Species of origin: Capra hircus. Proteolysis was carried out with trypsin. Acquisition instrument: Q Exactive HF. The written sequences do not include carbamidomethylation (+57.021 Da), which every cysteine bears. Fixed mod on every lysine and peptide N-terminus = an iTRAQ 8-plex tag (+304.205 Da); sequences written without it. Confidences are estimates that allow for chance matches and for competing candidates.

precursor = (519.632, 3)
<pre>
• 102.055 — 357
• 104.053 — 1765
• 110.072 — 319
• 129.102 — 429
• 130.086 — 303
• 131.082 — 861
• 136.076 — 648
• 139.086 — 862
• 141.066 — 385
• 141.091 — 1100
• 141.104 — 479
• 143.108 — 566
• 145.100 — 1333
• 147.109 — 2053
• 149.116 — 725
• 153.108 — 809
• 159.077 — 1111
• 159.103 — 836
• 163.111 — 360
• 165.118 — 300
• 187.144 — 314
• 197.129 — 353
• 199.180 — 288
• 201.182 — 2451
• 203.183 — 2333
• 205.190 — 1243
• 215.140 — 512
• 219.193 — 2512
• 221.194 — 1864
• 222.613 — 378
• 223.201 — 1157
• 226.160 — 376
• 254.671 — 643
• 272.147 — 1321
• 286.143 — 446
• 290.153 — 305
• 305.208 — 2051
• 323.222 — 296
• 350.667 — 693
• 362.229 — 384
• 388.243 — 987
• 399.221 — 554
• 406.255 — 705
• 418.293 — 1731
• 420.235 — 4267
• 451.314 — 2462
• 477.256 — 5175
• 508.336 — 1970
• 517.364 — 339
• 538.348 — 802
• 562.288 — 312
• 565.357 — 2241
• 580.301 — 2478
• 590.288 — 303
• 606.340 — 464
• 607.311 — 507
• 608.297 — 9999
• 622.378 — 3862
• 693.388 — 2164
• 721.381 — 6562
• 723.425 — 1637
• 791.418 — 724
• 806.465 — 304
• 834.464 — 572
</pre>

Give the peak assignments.
451.314 is y1, 226.160 is y1^2, 508.336 is y2, 254.671 is y2^2, 723.425 is y4, 420.235 is b1, 721.381 is b4, 834.464 is b5, 806.465 is a5, 305.208 is cleaved tag

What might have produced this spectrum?
DPFGINTGK
Confidence: 0.90

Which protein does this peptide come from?
Integrin alpha-1 (ITGA1, A0A452FI09), residues 1036 to 1044 (not unique: other genes encoding it, 6).